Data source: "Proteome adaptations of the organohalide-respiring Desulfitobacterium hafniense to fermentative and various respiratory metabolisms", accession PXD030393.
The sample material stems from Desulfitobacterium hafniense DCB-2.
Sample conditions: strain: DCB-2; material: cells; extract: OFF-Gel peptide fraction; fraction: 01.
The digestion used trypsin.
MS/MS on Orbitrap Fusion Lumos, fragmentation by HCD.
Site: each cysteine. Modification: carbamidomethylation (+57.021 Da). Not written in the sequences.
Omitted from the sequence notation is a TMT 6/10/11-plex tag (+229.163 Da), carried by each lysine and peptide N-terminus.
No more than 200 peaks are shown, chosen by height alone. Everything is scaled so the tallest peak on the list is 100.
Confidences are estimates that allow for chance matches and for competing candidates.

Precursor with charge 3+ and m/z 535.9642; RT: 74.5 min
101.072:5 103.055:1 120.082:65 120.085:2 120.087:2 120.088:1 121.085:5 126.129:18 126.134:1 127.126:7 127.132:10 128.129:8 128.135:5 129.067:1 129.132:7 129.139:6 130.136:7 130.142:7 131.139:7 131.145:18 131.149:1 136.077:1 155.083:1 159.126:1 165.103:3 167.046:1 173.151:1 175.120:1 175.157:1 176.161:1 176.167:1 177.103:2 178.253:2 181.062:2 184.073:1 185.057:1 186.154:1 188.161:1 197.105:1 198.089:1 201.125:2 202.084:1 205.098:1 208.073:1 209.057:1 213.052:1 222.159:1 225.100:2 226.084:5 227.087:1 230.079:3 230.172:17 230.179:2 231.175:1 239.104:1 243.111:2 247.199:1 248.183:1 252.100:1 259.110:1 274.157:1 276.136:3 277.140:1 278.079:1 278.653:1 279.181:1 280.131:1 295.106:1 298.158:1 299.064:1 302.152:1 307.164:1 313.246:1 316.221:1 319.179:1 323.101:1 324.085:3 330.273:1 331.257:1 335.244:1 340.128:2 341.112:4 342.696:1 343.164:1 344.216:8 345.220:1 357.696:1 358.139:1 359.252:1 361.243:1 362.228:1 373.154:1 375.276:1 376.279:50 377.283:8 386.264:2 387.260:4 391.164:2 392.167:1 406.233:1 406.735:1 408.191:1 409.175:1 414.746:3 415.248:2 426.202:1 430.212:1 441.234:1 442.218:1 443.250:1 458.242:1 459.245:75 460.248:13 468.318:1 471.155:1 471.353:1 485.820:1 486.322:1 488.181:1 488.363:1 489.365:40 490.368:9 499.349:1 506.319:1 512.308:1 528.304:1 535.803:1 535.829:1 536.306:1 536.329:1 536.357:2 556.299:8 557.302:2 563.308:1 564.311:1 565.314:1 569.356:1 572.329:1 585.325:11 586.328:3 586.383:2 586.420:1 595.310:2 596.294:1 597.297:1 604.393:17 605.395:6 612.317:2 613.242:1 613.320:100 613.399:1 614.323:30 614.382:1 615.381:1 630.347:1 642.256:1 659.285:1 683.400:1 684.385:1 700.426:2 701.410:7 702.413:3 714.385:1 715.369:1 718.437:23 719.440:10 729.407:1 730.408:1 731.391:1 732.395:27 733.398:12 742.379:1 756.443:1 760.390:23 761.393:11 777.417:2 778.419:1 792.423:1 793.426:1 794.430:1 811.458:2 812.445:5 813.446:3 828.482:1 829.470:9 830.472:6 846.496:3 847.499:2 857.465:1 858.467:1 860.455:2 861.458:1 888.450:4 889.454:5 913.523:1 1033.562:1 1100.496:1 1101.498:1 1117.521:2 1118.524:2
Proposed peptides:
  NDPGFQNDLK [confident, 99%]
Chemical formula: C65[13C]8H114N16[15N]2O22; Theoretical neutral mass: 1604.8564 Da; Matched intensity: 85%; Backbone bonds with an ion: 9 of 9; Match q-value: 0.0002; Source protein: Tryptophan synthase beta chain (trpB, B8FVH6); Taxon: Desulfitobacterium hafniense; Stretches of unproven order: none
Peak identities: immonium Q at 101.072; immonium F at 120.082; reporter at 126.129; reporter at 126.134; reporter at 127.126; reporter at 127.132; reporter at 128.129; reporter at 128.135; reporter at 129.132; reporter at 129.139; reporter at 130.136; reporter at 130.142; reporter at 131.139; reporter at 131.145; reporter at 131.149; PG internal at 155.083; GF-CO internal at 177.103; ND-CO internal at 202.084; GF internal at 205.098; ND internal at 230.079; tag ion at 230.172; tag ion isotope at 231.175; QN internal at 243.111; FQ internal at 276.136; FQ internal isotope at 277.140; PGF internal at 302.152; a1 at 316.221; NDL internal at 343.164; b1 at 344.216; b1 isotope at 345.220; QND internal at 358.139; y1-NH3 at 359.252; y1 at 376.279; y1 isotope at 377.283; y5-H2O²⁺ at 414.746; y5-H2O²⁺ isotope at 415.248; PGFQ internal at 430.212; b2-H2O at 441.234; b2-NH3 at 442.218; b2 at 459.245; b2 isotope at 460.248; y2-H2O at 471.353; y2 at 489.365; y2 isotope at 490.368; a3 at 528.304; b3 at 556.299; b3 isotope at 557.302; a4 at 585.325; a4 isotope at 586.328; y3-H2O at 586.383; b4-H2O at 595.310; b4-NH3 at 596.294; b4-NH3 isotope at 597.297; y3 at 604.393; y3 isotope at 605.395; b4 at 613.320; b4 isotope at 614.323; PGFQND internal at 659.285; y4-H2O at 700.426; y4-NH3 at 701.410; y4-NH3 isotope at 702.413; y4 at 718.437; y4 isotope at 719.440; a5 at 732.395; a5 isotope at 733.398; b5-H2O at 742.379; b5 at 760.390; b5 isotope at 761.393; y5-H2O at 828.482; y5-NH3 at 829.470; y5-NH3 isotope at 830.472; y5 at 846.496; y5 isotope at 847.499; a6 at 860.455; a6 isotope at 861.458; b6 at 888.450; y7-NH3 at 1033.562; b8-NH3 at 1100.496; b8-NH3 isotope at 1101.498; b8 at 1117.521; b8 isotope at 1118.524